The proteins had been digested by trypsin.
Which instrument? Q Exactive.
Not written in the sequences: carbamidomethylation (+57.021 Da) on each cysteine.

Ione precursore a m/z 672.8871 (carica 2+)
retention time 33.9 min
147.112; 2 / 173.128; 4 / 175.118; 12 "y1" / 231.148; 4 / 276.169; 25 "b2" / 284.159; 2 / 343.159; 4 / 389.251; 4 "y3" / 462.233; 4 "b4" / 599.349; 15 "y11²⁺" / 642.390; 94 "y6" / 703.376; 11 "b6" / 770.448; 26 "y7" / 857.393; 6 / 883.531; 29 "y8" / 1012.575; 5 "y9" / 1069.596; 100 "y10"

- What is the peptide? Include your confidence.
  FKGELQPGVTLR (99%)

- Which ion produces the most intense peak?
  The peak at m/z 1069.596 is the ion y10, which here means the last 10 residues (GELQPGVTLR), charge 1+.

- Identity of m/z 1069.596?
  The ion y10 accounts for m/z 1069.596: the last 10 residues (GELQPGVTLR), charge 1+.

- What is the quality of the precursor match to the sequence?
  The calculated m/z equals 672.8853; accordingly, the error equals +2.6 ppm.

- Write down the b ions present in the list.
  b2, b4 and b6.